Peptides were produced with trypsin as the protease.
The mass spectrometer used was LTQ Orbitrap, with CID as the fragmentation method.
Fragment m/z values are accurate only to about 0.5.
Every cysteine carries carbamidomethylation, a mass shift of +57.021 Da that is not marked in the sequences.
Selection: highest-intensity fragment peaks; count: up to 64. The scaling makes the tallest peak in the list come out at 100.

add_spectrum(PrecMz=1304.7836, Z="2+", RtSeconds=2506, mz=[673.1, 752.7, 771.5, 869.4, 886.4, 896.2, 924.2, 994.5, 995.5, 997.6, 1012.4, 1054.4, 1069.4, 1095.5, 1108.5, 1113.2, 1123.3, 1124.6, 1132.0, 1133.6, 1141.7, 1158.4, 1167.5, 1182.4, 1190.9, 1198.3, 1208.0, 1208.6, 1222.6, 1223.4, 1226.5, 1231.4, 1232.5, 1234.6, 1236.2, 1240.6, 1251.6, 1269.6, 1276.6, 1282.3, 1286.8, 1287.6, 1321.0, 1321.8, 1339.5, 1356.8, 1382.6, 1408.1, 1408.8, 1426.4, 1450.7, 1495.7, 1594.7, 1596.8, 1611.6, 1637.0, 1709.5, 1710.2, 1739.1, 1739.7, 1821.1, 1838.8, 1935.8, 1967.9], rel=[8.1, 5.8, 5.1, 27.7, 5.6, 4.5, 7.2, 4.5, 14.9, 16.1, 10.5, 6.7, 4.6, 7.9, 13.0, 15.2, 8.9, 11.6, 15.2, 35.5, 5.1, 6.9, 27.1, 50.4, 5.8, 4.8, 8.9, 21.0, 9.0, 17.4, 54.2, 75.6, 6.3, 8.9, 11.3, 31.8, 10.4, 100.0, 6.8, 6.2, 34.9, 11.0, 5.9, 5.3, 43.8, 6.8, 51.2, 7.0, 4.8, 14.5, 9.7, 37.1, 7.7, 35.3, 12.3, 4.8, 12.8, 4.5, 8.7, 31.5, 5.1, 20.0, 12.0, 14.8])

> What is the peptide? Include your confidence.
  NLDKAVEELTLISGQKPVITLAKK: 99%

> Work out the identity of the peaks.
y6 673.1, y8 869.4, b9 1012.4, y20++ 1069.4, y10-NH3 1108.5, b10 1113.2, y21-H2O++ 1124.6, b21++ 1132.0, y21++ 1133.6, b22++ 1167.5, y11 1182.4, y22++ 1190.9, a11 1198.3, b11 1226.5, b23++ 1231.4, y12 1269.6, b12 1339.5, y13 1382.6, y14 1495.7, y15 1596.8, b15 1611.6, b16 1739.7, y17 1838.8, b18 1935.8, y18 1967.9

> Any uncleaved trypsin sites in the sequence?
2, located after K4 and K23.

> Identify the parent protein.
Large ribosomal subunit protein uL5 (rplE, A0A2T5IP92), residues 49 to 72.

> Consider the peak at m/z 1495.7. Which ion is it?
At m/z 1495.7 the ion is y14, which denotes the last 14 residues (LISGQKPVITLAKK), charge 1+.

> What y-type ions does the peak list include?
y6, y8, y11, y12, y13, y14, y15, y17, y18, y20, y21 and y22.